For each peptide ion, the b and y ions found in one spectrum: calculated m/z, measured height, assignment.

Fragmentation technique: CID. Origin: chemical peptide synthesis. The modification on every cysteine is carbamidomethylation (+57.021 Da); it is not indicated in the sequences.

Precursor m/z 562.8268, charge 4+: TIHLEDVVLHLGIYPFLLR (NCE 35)
288.20 6 "y2"; 323.21 100 "y5(2+)"; 401.29 35 "y3"; 404.71 14 "b7(2+)"; 535.30 6 "b14(3+)"; 548.36 24 "y4"; 645.41 59 "y5"; 654.37 4 "b17(3+)"; 671.41 2 "y11(2+)"; 678.72 6 "y17(3+)";
802.45 63 "b14(2+)"; 808.47 2 "y6"; 924.51 12 "b16(2+)"

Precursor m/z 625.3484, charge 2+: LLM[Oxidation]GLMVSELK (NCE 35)
227.18 11 "b2"; 260.20 10 "y2"; 374.21 9 "b3"; 389.24 6 "y3"; 431.23 8 "b4"; 476.27 32 "y4"; 512.26 100 "y9(2+)"; 544.32 20 "b5"; 568.81 25 "y10(2+)"; 575.34 25 "y5";
675.36 13 "b6"; 706.38 45 "y6"; 774.43 17 "b7"; 819.46 9 "y7"; 861.46 6 "b8"; 876.49 63 "y8"; 990.50 8 "b9"; 1023.52 69 "y9"; 1103.58 10 "b10"; 1136.61 1 "y10"

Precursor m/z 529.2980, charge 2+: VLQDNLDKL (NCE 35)
213.16 33 "b2"; 260.20 15 "y2"; 341.22 14 "b3"; 375.22 16 "y3"; 423.22 49 "y7(2+)"; 456.25 13 "b4"; 463.75 14 "b8(2+)"; 479.76 17 "y8(2+)"; 488.31 6 "y4"; 570.29 7 "b5";
602.35 11 "y5"; 683.37 11 "b6"; 717.38 42 "y6"; 798.40 35 "b7"; 845.44 100 "y7"; 926.49 27 "b8"; 958.52 7 "y8"

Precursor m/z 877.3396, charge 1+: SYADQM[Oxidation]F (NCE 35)
251.10 2 "b2"; 313.12 20 "y2"; 322.14 3 "b3"; 437.17 13 "b4"; 441.18 24 "y3"; 556.21 30 "y4"; 565.23 38 "b5"; 627.24 74 "y5"; 712.26 100 "b6"; 790.31 3 "y6"

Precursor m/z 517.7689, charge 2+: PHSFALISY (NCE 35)
182.08 26 "y1"; 235.12 2 "b2"; 269.11 72 "y2"; 270.63 6 "b5(2+)"; 322.15 1 "b3"; 382.20 29 "y3"; 383.72 12 "b7(2+)"; 427.23 50 "b8(2+)"; 469.22 4 "b4"; 495.28 20 "y4";
540.26 8 "b5"; 566.32 2 "y5"; 653.34 48 "b6"; 713.39 1 "y6"; 766.42 100 "b7"; 853.46 35 "b8"

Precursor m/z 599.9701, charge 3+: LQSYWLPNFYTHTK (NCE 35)
242.15 9 "b2"; 243.64 1 "y4(2+)"; 329.18 1 "b3"; 486.27 1 "y4"; 504.25 22 "y8(2+)"; 560.79 5 "y9(2+)"; 649.33 2 "y5"; 653.83 9 "y10(2+)"; 678.32 2 "b5"; 735.36 10 "y11(2+)";
778.88 100 "y12(2+)"; 791.41 3 "b6"; 796.40 2 "y6"; 842.91 6 "y13(2+)"; 1007.49 6 "y8"